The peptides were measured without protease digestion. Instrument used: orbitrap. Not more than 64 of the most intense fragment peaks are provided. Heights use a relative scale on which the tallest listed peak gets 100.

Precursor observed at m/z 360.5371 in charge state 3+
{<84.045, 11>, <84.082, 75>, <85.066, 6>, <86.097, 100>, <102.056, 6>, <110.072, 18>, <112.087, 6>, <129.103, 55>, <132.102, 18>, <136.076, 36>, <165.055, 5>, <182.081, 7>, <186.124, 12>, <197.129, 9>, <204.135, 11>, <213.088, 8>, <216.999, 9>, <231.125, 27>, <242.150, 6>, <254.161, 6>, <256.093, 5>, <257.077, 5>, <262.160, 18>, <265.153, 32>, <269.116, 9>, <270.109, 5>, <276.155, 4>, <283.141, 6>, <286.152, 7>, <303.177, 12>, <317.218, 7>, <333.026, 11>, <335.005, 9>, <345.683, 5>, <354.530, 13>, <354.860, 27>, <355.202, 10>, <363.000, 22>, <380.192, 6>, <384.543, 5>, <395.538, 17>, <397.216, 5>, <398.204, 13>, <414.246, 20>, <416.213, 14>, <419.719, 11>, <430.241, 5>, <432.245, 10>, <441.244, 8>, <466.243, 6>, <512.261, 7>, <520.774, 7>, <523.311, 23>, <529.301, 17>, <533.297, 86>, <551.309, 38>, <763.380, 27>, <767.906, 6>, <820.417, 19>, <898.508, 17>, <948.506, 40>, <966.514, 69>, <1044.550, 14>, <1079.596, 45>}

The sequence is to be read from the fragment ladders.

The precursor appears at m/z 360.5371 with charge 3+; its neutral mass is 1078.589 Da.

For the y series, read from the C-terminus and start from water plus a proton (19.018):
y1 132.102: +113.084 = L/I
y3 317.218: +185.116 = tentatively G + K, order unknown
y4 432.245: +115.027 = D
y5 529.301: +97.056 = P
From the final y ion to the full peptide (MH+): 550.30 = an open gap

b ladder as read from the N-terminus, with a proton (1.007) as the base:
b2 286.152: +285.145 = tentatively E + R, or V + W, order unknown
b3 414.246: +128.094 = K
b4 551.309: +137.063 = H
b6 763.380: +212.071 = tentatively D + P, order unknown
b7 820.417: +57.037 = G
b8 948.506: +128.089 = K
From the last b ion up to MH+ less water: 113.08 = L/I

Putting the steps together: [285.145 Da]KHPDGKL. This is not a full sequence. Any L could be I.

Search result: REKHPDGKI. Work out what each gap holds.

- RE: calculated 285.144, observed 285.145
Its calculated mass is 1078.588 Da, and the precursor gives 1078.589.

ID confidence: near certain
Fragment ions: 132.10 y1, 317.22 y3, 432.25 y4, 529.30 y5, 265.15 y5(2+), 286.15 b2, 414.25 b3, 551.31 b4, 276.16 b4(2+), 763.38 b6, 820.42 b7, 948.51 b8, 397.22 b3-NH3, 533.30 b4-H2O, 466.24 b8-NH3(2+), 523.31 a4, 354.53 precursor-H2O(3+), 354.86 precursor-NH3(3+), 1079.60 precursor, 186.12 int. GK, 213.09 int. PD, 270.11 int. PDG, 398.20 int. PDGK, 84.05 immonium E-H2O, 84.08 immonium K-NH3, 86.10 immonium L/I, 102.06 immonium E, 110.07 immonium H, 112.09 immonium R-NH3